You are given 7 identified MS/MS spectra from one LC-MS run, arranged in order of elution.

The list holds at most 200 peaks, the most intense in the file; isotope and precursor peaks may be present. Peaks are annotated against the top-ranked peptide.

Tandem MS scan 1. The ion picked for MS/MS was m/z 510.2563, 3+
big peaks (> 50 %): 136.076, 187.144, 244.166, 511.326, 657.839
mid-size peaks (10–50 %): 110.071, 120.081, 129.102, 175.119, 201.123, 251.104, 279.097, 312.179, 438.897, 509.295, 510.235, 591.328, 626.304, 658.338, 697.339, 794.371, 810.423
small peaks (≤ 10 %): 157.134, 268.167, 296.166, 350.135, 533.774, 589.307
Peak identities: 175.119 (y1); 312.179 (y2); 626.304 (y5); 697.339 (y6); 810.423 (y7); 533.774 (y10²⁺); 279.097 (b2); 350.135 (b3); 251.104 (a2); 110.071 (imm H); 136.076 (imm Y)
Proposed peptide: YDAIAGQLAAQDHR
P(correct): 99%
Alternatives: -
PTMs: none; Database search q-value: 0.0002; Protein: Phosphoenolpyruvate carboxylase (ppc, Q88MR4); Order taken from the database: Y1-D2, A5-Q7, A10-D12

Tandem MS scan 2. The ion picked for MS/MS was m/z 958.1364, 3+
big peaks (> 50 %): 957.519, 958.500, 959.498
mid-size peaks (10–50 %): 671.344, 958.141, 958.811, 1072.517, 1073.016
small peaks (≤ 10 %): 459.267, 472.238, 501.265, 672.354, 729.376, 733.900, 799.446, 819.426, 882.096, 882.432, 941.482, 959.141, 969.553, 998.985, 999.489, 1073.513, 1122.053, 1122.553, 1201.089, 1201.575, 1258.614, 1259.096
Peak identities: 459.267 (y5); 671.344 (y7); 799.446 (y8); 969.553 (y10); 733.900 (y15²⁺); 819.426 (y17²⁺); 941.482 (y19²⁺); 998.985 (y20²⁺); 1072.517 (y21²⁺); 1122.053 (y22²⁺); 1201.089 (y24²⁺); 1258.614 (y25²⁺); 882.096 (y26³⁺); 472.238 (b4); 729.376 (b7); 958.141 (precursor³⁺); 882.432 (y26³⁺+i); 999.489 (y20²⁺+i); 1073.016 (y21²⁺+i); 1073.513 (y21²⁺+2i); 1122.553 (y22²⁺+i)
Proposed peptide: DLKDSAVFDEDGNPDLTAGLKPDGIGGR
P(correct): 90%
Alternatives: -
PTMs: none; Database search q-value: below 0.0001; Protein: LPS-assembly protein LptD (lptD, A0A140FVZ0); Order taken from the database: D1-L2, S5-A6, E10-D11, G12-N13, P14-A18, G19-L20, P22-D23, G24-R28

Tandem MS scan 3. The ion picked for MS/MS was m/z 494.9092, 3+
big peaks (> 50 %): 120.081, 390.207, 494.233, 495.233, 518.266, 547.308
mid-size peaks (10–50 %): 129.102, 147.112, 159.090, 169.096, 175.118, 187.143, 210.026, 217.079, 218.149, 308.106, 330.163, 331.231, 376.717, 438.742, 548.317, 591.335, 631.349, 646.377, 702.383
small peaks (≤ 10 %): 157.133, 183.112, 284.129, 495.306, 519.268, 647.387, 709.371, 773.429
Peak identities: 147.112 (y1); 218.149 (y2); 331.231 (y3); 547.308 (y5); 646.377 (y6); 308.106 (b2); 129.102 (y1-H2O); 217.079 (int. TD); 330.163 (int. LTD); 120.081 (imm F)
Proposed peptide: FC[Carbamidomethyl]LTDAEVSELAK
P(correct): 99%
Alternatives: -
PTMs: carbamidomethylation on C2; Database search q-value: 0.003; Protein: Phosphoenolpyruvate synthase (ppsA, Q88L53); Order taken from the database: F1-C2, L3-E7, S9-E10

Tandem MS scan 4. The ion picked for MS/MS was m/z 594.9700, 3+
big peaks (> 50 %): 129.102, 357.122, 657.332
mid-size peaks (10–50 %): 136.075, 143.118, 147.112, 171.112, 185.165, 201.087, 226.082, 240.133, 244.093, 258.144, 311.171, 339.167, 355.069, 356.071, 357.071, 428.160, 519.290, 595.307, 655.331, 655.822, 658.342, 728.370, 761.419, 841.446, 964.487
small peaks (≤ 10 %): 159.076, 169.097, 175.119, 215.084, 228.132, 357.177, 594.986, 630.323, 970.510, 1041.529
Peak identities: 147.112 (y1); 657.332 (y5); 728.370 (y6); 841.446 (y7); 970.510 (y8); 1041.529 (y9); 244.093 (b2); 357.177 (b3); 129.102 (y1-H2O); 258.144 (y2-H2O); 655.331 (y12-H2O²⁺); 655.822 (y12-NH3²⁺); 226.082 (b2-H2O); 339.167 (b3-H2O); 159.076 (int. SA); 169.097 (int. AP); 201.087 (int. AE); 228.132 (int. NL)
Proposed peptide: ENLVQSAAELAPHFEK
P(correct): 99%
Alternatives: -
PTMs: none; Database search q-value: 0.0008; Protein: Omega-amino acid--pyruvate aminotransferase (PP_0596, Q88Q98); Order taken from the database: E1-N2, V4-A7, P12-E15

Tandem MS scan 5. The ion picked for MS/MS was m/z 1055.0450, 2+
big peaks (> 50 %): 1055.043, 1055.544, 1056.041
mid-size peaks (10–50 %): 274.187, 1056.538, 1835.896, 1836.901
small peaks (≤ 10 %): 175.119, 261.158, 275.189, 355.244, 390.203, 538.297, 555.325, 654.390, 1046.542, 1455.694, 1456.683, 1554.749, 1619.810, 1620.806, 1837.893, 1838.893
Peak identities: 175.119 (y1); 274.187 (y2); 1455.694 (y13); 1554.749 (y14); 355.244 (b3); 555.325 (b5); 654.390 (b6); 1619.810 (b15); 1835.896 (b17); 538.297 (b5-NH3); 1055.043 (precursor²⁺); 275.189 (y2+i); 1055.544 (precursor²⁺+i); 1056.041 (precursor²⁺+2i); 1056.538 (precursor²⁺+3i); 1620.806 (b15+i); 1836.901 (b17+i); 1837.893 (b17+2i); 1838.893 (b17+3i)
Proposed peptide: VVRAEVPLGEMFGYATDVR
P(correct): 90%
Alternatives: -
PTMs: none; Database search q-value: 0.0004; Protein: Elongation factor G 1 (fusA, Q88QN8); Order taken from the database: V1-R3, A4-E5, P7-A15, T16-D17

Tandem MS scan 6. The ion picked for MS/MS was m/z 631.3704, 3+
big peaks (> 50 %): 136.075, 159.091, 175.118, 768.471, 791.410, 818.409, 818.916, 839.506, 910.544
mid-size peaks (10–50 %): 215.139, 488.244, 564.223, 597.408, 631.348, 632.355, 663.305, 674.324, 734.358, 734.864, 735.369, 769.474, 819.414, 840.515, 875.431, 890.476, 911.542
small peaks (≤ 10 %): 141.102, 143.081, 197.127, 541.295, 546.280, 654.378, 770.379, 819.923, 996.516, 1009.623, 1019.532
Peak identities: 175.118 (y1); 597.408 (y5); 768.471 (y7); 839.506 (y8); 910.544 (y9); 1009.623 (y10); 541.295 (b5); 654.378 (b6); 769.474 (y7+i); 840.515 (y8+i); 911.542 (y9+i)
Proposed peptide: QLDALLTQVAAGNPVLLR
P(correct): 90%
Alternatives: -
PTMs: none; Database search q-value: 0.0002; Protein: Peptidase C39 family protein (PP_2447, Q88K45); Order taken from the database: Q1-L5, T7-Q8, G12-N13, P14-L17

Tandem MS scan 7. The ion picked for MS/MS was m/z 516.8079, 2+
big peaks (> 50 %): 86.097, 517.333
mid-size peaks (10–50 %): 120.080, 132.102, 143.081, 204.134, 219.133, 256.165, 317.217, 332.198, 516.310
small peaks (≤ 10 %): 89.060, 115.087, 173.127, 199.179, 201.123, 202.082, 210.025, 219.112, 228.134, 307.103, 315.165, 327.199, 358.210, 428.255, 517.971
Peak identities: 132.102 (y1); 219.133 (y2); 143.081 (b2); 256.165 (b3); 201.123 (y2-H2O); 315.165 (y3-H2O); 428.255 (y4-H2O); 115.087 (a2); 202.082 (int. NS); 219.112 (int. AF); 228.134 (int. LN); 332.198 (int. LAF); 86.097 (imm L/I); 120.080 (imm F)
Proposed peptide: AALLAFLNSL
P(correct): 90%
Alternatives: -
PTMs: none; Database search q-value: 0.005; Protein: Cytochrome c domain-containing protein (PP_0910, Q88PE0); Order taken from the database: L4-N8

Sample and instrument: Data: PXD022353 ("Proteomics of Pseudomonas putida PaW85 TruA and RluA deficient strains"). Sample from Pseudomonas putida KT2440. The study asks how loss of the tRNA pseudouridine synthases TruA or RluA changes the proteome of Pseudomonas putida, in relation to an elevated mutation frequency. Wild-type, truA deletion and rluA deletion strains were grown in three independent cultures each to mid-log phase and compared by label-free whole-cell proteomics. Conditions of this sample: strain: PaW85 (KT2440 isogenic); material: whole cells; genotype: truA deletion; medium: M9 glucose + casamino acids; time: mid-log phase. Proteolysis: trypsin. These spectra were measured on LTQ Orbitrap XL.